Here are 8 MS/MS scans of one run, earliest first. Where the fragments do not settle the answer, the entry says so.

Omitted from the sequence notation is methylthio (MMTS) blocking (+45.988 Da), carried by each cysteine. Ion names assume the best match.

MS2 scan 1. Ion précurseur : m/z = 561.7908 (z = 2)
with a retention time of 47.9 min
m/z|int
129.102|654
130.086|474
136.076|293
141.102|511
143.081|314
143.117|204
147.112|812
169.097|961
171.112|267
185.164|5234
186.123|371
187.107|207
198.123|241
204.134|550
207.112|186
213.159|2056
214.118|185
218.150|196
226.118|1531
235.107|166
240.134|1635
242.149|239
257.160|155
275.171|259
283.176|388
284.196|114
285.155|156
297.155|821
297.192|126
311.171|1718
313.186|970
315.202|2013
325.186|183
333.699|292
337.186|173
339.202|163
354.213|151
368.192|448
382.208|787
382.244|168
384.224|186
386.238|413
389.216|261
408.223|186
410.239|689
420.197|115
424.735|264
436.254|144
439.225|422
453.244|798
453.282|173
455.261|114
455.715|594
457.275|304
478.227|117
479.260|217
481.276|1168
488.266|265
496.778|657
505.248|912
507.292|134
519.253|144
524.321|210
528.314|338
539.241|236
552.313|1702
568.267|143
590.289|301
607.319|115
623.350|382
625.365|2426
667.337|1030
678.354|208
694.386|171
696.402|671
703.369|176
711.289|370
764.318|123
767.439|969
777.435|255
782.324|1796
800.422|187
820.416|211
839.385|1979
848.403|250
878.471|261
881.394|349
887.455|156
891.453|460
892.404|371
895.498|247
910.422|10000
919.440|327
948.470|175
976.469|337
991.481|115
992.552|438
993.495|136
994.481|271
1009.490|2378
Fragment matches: none made
Candidate sequences: none found

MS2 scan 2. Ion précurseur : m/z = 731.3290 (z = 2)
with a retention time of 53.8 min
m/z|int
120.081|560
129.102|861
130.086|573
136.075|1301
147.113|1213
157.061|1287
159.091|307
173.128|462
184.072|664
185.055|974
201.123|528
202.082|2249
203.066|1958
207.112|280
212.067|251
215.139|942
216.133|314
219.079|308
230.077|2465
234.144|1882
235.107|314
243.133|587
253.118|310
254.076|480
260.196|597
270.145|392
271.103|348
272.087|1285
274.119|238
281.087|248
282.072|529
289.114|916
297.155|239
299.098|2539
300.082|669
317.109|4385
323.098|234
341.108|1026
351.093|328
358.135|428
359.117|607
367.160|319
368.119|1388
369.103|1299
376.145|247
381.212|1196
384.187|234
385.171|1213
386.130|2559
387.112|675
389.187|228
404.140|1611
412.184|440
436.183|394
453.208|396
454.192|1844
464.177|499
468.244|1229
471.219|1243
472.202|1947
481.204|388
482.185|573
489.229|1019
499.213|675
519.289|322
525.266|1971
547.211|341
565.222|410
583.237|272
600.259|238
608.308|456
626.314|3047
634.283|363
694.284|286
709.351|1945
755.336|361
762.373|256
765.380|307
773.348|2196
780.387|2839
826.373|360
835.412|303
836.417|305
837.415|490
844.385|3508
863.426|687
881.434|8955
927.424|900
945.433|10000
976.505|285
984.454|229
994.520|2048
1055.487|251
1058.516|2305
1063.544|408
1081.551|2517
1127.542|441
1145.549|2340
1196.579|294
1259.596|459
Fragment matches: 147.113 [y1+], 234.144 [y2+], 381.212 [y3+], 468.244 [y4+], 525.266 [y5+], 626.314 [y6+], 773.348 [y7+], 844.385 [y8+], 945.433 [y9+], 1058.516 [y10+], 1145.549 [y11+], 1259.596 [y12+], 203.066 [b2+], 317.109 [b3+], 404.140 [b4+], 129.102 [y1-H2O+], 130.086 [y1-NH3+], 216.133 [y2-H2O+], 608.308 [y6-H2O+], 709.351 [y7-CH4SO+], 755.336 [y7-H2O+], 780.387 [y8-CH4SO+], 826.373 [y8-H2O+], 881.434 [y9-CH4SO+], 927.424 [y9-H2O+], 994.520 [y10-CH4SO+], 1081.551 [y11-CH4SO+], 1127.542 [y11-H2O+], 185.055 [b2-H2O+], 299.098 [b3-H2O+], 300.082 [b3-NH3+], 386.130 [b4-H2O+], 387.112 [b4-NH3+], 499.213 [b5-H2O+], 600.259 [b6-H2O+], 289.114 [a3+], 376.145 [a4+], 173.128 [int(SI-CO)], 184.072 [int(NS-H2O)], 201.123 [int(SI)], 202.082 [int(NS)], 207.112 [int(SF-CO)], 215.139 [int(IT)], 219.079 [int(AM[+15.9949])], 230.077 [int(N[+0.9840]N)], 235.107 [int(SF)], 120.081 [imm F]
Candidate sequences:
* SN[+0.9840]NSITAM[+15.9949]TGSFSK - strong, 90%
* SNN[+0.9840]SITAM[+15.9949]TGSFSK - very weak, 10%
Mass error: -1.3 ppm; Share of listed intensity explained: 73%

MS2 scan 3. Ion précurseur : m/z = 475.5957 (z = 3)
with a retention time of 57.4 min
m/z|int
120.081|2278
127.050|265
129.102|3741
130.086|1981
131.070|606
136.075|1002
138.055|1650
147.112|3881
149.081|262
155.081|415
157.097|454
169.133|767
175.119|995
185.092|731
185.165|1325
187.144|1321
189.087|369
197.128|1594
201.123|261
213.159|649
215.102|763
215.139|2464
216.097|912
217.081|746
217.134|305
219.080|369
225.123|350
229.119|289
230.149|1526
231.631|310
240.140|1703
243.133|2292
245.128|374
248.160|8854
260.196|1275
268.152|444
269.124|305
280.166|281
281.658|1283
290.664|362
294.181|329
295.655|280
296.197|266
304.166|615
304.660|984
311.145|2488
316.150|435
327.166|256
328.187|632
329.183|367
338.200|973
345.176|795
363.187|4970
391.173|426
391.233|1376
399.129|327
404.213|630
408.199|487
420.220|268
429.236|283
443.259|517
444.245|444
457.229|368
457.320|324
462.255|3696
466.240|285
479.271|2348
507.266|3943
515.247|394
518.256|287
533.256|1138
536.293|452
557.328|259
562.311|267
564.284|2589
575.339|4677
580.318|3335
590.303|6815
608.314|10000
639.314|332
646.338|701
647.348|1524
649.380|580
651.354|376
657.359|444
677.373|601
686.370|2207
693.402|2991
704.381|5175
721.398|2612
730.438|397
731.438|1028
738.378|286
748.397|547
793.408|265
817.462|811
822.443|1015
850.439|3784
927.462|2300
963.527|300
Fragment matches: 147.112 [y1+], 248.160 [y2+], 363.187 [y3+], 462.255 [y4+], 231.631 [y4++], 575.339 [y5+], 704.381 [y6+], 817.462 [y7+], 443.259 [y12+++], 311.145 [b3+], 408.199 [b4+], 507.266 [b5+], 608.314 [b6+], 304.660 [b6++], 721.398 [b7+], 850.439 [b8+], 963.527 [b9+], 129.102 [y1-H2O+], 130.086 [y1-NH3+], 230.149 [y2-H2O+], 345.176 [y3-H2O+], 444.245 [y4-H2O+], 557.328 [y5-H2O+], 686.370 [y6-H2O+], 391.173 [b4-NH3+], 590.303 [b6-H2O+], 295.655 [b6-H2O++], 127.050 [a2+], 479.271 [a5+], 580.318 [a6+], 693.402 [a7+], 822.443 [a8+], 169.133 [int(PV-CO)], 185.165 [int(LV-CO)], 187.144 [int(TI-CO)], 189.087 [int(DT-CO)], 197.128 [int(PV)], 201.123 [int(VT)], 213.159 [int(LV)], 215.102 [int(VD)], 215.139 [int(TI)], 217.081 [int(DT)], 225.123 [int(IE-H2O)], 243.133 [int(IE)], 316.150 [int(VDT)], 328.187 [int(LVD)], 429.236 [int(LVDT)], 457.229 [int(ELVD)]
Candidate sequences:
* D[-18.0106]GRPVTIELVDTK - strong, 85%
Mass error: -1.3 ppm; Share of listed intensity explained: 73%

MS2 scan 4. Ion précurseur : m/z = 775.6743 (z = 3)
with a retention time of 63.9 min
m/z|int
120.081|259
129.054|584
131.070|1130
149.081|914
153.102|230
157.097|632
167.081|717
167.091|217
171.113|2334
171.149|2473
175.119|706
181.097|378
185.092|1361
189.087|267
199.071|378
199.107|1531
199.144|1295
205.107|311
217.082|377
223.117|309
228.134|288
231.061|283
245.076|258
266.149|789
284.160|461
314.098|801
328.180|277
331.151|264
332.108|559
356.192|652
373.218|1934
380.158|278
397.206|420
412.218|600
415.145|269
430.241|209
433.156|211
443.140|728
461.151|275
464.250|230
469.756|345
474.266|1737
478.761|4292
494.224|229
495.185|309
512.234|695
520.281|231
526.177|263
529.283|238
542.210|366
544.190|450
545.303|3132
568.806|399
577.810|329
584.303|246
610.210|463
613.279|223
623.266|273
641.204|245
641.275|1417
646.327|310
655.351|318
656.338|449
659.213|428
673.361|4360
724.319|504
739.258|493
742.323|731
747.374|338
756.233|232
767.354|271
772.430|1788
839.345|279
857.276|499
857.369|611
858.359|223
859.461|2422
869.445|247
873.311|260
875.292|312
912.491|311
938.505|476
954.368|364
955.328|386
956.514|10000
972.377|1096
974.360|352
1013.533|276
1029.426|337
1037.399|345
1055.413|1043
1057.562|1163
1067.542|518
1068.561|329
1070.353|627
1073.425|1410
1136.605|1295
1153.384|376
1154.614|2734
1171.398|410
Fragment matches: 175.119 [y1+], 373.218 [y3+], 474.266 [y4+], 545.303 [y5+], 673.361 [y6+], 772.430 [y7+], 859.461 [y8+], 956.514 [y9+], 478.761 [y9++], 1057.562 [y10+], 529.283 [y10++], 1154.614 [y11+], 577.810 [y11++], 199.144 [b2+], 380.158 [b3+], 495.185 [b4+], 610.210 [b5+], 739.258 [b6+], 955.328 [b8+], 1070.353 [b9+], 1171.398 [b10+], 356.192 [y3-NH3+], 655.351 [y6-H2O+], 656.338 [y6-NH3+], 328.180 [y6-H2O++], 938.505 [y9-H2O+], 469.756 [y9-H2O++], 520.281 [y10-H2O++], 1136.605 [y11-H2O+], 568.806 [y11-H2O++], 397.206 [b4-H3PO4+], 512.234 [b5-H3PO4+], 641.275 [b6-H3PO4+], 742.323 [b7-H3PO4+], 972.377 [b9-H3PO4+], 1073.425 [b10-H3PO4+], 1153.384 [b10-H2O+], 171.149 [a2+], 157.097 [int(PS-CO)], 167.081 [int(PS-H2O)], 171.113 [int(TP-CO)], 181.097 [int(TP-H2O)], 185.092 [int(PS)], 189.087 [int(TD-CO)], 199.071 [int(TD-H2O)], 199.107 [int(TP)], 217.082 [int(TD)], 228.134 [int(VQ)], 231.061 [int(DD)], 245.076 [int(DE)], 266.149 [int(PSV-H2O)], 284.160 [int(PSV)], 314.098 [int(TDD-H2O)], 332.108 [int(TDD)], 412.218 [int(PSVQ)], 433.156 [int(TDDT)], 461.151 [int(DDET)], 584.303 [int(PSVQAT)]
Candidate sequences:
* VVT[+79.9663]DDETDDTPTPSVQATPTR - very strong, 98%
Mass error: -2.0 ppm; Share of listed intensity explained: 80%

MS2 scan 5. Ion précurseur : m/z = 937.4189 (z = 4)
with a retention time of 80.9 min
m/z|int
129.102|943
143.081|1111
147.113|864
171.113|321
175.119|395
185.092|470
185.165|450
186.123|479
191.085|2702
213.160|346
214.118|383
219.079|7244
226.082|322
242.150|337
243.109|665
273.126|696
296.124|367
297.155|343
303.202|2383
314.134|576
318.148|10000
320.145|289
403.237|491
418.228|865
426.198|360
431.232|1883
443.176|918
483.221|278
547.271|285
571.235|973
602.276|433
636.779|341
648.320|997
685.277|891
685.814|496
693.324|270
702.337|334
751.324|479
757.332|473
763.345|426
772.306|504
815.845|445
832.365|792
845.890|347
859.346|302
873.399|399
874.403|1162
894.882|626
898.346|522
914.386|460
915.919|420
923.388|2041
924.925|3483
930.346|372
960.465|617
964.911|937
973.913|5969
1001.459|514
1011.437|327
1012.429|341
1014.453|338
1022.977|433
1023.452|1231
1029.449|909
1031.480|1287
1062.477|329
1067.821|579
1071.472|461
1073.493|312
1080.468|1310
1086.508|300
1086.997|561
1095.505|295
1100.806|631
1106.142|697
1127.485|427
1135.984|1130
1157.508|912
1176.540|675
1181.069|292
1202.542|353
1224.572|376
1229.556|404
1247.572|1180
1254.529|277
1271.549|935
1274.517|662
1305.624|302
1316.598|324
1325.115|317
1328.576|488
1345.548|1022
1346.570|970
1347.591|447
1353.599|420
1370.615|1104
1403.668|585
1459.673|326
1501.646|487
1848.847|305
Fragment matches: 147.113 [y1+], 303.202 [y3+], 418.228 [y4+], 547.271 [y5+], 648.320 [y6+], 763.345 [y7+], 930.346 [y8+], 1274.517 [y11+], 1345.548 [y12+], 1501.646 [y14+], 751.324 [y14++], 815.845 [y15++], 894.882 [y17++], 923.388 [y18++], 973.913 [y19++], 1023.452 [y20++], 1080.468 [y21++], 1229.556 [y24++], 1106.142 [y32+++], 219.079 [b2+], 318.148 [b3+], 431.232 [b4+], 873.399 [b8+], 1001.459 [b9+], 1202.542 [b11+], 1459.673 [b14+], 129.102 [y1-H2O+], 832.365 [y8-H3PO4+], 960.465 [y9-H3PO4+], 1176.540 [y11-H3PO4+], 1247.572 [y12-H3PO4+], 1403.668 [y14-H3PO4+], 702.337 [y14-H3PO4++], 845.890 [y17-H3PO4++], 874.403 [y18-H3PO4++], 914.386 [y18-H2O++], 1848.847 [y19-H3PO4+], 924.925 [y19-H3PO4++], 964.911 [y19-H2O++], 1031.480 [y21-H3PO4++], 1071.472 [y21-H2O++], 1095.505 [y22-H3PO4++], 1135.984 [y22-NH3++], 1271.549 [b12-H2O+], 1328.576 [b13-H2O+], 191.085 [a2+], 403.237 [a4+], 171.113 [int(GL)], 185.092 [int(PS)], 185.165 [int(VL-CO)], 186.123 [int(NV-CO)], 213.160 [int(VL)], 214.118 [int(NV)], 242.150 [int(LQ)], 243.109 [int(QN)], 296.124 [int(PSE-H2O)], 314.134 [int(PSE)], 443.176 [int(PSEE)], 571.235 [int(PSEEQ)], 685.277 [int(PSEEQN)]
Candidate sequences:
* SMVLPSEEQNSSGLQNVTGGTEGVASEKS[+79.9663]DTEDGVK - very strong, 98%
Mass error: -1.3 ppm; Share of listed intensity explained: 79%

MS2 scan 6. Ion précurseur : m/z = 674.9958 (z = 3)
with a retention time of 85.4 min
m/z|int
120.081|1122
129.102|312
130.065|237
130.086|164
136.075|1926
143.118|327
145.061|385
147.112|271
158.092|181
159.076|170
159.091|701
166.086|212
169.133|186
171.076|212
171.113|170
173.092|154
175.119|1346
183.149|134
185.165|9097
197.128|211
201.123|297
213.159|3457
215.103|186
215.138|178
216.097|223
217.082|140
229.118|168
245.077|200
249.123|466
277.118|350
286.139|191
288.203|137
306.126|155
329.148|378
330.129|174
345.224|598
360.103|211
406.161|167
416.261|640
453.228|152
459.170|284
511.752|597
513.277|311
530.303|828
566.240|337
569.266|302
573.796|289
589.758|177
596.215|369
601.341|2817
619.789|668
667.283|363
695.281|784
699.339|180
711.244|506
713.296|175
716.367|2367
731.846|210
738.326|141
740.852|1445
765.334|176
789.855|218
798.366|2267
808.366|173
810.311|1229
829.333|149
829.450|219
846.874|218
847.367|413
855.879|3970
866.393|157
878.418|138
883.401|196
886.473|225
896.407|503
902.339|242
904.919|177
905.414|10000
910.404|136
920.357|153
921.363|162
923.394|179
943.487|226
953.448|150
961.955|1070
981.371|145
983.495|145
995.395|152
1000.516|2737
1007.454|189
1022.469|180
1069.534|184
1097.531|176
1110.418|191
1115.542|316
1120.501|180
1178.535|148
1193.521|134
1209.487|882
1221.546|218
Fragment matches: 175.119 [y1+], 288.203 [y2+], 345.224 [y3+], 416.261 [y4+], 530.303 [y5+], 601.341 [y6+], 716.367 [y7+], 829.450 [y8+], 886.473 [y9+], 943.487 [y10+], 1000.516 [y11+], 213.159 [b2+], 566.240 [b5+], 695.281 [b6+], 808.366 [b7+], 158.092 [y1-NH3+], 513.277 [y5-NH3+], 699.339 [y7-NH3+], 983.495 [y11-NH3+], 1097.531 [y12-NH3+], 847.367 [y17-H2O++], 953.448 [y19-H2O++], 185.165 [a2+], 667.283 [a6+], 143.118 [int(GL-CO)], 171.113 [int(GL)], 197.128 [int(IT-H2O)], 201.123 [int(LD-CO)], 215.138 [int(IT)], 216.097 [int(TN)], 217.082 [int(DE-CO)], 229.118 [int(LD)], 245.077 [int(DE)], 286.139 [int(GLD)]
Candidate sequences:
* VIVDDEITNGGGLDANAGLR with an aluminium ion in place of three protons (+23.958 Da) (unlocalised) - strong, 90%

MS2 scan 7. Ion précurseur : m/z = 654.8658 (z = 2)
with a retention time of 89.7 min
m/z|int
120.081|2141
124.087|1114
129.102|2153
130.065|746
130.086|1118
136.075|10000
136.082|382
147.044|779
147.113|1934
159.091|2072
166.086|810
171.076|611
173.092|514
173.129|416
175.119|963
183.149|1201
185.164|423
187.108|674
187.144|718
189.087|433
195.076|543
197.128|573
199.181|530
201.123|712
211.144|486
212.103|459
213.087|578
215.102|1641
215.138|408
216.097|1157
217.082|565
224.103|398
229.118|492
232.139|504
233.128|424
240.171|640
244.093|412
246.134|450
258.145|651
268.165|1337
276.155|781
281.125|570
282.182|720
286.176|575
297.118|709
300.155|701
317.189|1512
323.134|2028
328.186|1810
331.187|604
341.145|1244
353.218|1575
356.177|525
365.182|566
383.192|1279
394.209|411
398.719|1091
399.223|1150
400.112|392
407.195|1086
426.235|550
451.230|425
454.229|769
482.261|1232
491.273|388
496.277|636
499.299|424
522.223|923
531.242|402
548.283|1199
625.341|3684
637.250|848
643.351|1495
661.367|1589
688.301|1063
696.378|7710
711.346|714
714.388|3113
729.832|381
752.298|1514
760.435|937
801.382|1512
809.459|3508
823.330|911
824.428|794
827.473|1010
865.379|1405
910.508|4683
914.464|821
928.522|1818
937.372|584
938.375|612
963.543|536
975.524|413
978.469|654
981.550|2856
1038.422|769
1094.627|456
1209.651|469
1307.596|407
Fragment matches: 175.119 [y1+], 232.139 [y2+], 499.299 [y5+], 625.341 [y7+], 696.378 [y8+], 809.459 [y9+], 910.508 [y10+], 981.550 [y11+], 491.273 [y11++], 1094.627 [y12+], 1209.651 [y13+], 215.102 [b2+], 328.186 [b3+], 399.223 [b4+], 963.543 [y11-H2O+], 482.261 [b5-H2O+], 187.108 [a2+], 224.103 [int(S[-18.0106]GP)], 268.165 [int(GPL)], 281.125 [int(GS[-18.0106]GP)], 286.176 [int(LAT)], 300.155 [int(DLA)]
Candidate sequences:
* VDLATIAGS[-18.0106]GPLGR - strong, 85%
Mass error: -2.1 ppm; Share of listed intensity explained: 31%

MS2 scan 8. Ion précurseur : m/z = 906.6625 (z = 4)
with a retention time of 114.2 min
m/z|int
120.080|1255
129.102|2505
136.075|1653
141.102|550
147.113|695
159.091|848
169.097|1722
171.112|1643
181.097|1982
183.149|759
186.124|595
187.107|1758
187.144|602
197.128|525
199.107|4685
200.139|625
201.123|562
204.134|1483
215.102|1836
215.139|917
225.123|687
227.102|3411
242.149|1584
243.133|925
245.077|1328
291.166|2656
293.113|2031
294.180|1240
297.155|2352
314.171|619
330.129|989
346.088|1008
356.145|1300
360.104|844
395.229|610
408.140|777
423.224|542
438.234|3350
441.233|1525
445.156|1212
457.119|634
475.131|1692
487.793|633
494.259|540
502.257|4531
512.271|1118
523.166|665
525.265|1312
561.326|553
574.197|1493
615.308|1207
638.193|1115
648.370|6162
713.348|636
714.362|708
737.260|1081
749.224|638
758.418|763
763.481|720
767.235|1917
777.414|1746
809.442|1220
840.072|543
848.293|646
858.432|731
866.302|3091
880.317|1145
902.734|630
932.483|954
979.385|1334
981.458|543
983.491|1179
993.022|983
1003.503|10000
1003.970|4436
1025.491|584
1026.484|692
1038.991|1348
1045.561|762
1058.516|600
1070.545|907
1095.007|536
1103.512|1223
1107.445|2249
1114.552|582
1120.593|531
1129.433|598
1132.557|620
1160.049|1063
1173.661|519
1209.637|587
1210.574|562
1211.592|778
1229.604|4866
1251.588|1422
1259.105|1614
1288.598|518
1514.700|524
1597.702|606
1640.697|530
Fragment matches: 147.113 [y1+], 204.134 [y2+], 291.166 [y3+], 438.234 [y4+], 648.370 [y6+], 777.414 [y7+], 1003.503 [y9+], 502.257 [y9++], 1132.557 [y10+], 1229.604 [y11+], 615.308 [y11++], 1038.991 [y19++], 1103.512 [y20++], 1160.049 [y21++], 1210.574 [y22++], 1259.105 [y23++], 215.102 [b2+], 330.129 [b3+], 445.156 [b4+], 574.197 [b5+], 737.260 [b6+], 866.302 [b7+], 979.385 [b8+], 1107.445 [b9+], 129.102 [y1-H2O+], 186.124 [y2-H2O+], 1211.592 [y11-H2O+], 1095.007 [y20-NH3++], 848.293 [b7-H2O+], 187.107 [a2+], 141.102 [int(AP-CO)], 169.097 [int(AP)], 171.112 [int(PT-CO)], 181.097 [int(PT-H2O)], 187.144 [int(TI-CO)], 197.128 [int(TI-H2O)], 199.107 [int(PT)], 215.139 [int(TI)], 225.123 [int(EL-H2O)], 227.102 [int(PE)], 242.149 [int(LQ)], 243.133 [int(EL)], 245.077 [int(DE)], 293.113 [int(EY)], 297.155 [int(PAQ)], 314.171 [int(IEA)], 346.088 [int(DDD)], 356.145 [int(EPE)], 360.104 [int(DDE)], 408.140 [int(DEY)], 441.233 [int(PTIE)], 475.131 [int(DDDE)], 512.271 [int(PTIEA)], 523.166 [int(DDEY)], 713.348 [int(PEEPIF)], 120.080 [imm F], 136.075 [imm Y]
Candidate sequences:
* VDDDEYELQPTIEAPAQLDETPEPEEPIFSGK, carrying a sodium ion in place of a proton (+21.982 Da) at an undetermined site - strong, 90%

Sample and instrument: Species: Marchantia polymorpha. Proteins were subjected to digestion with trypsin. Data were collected with HCD fragmentation on Orbitrap Exploris 480.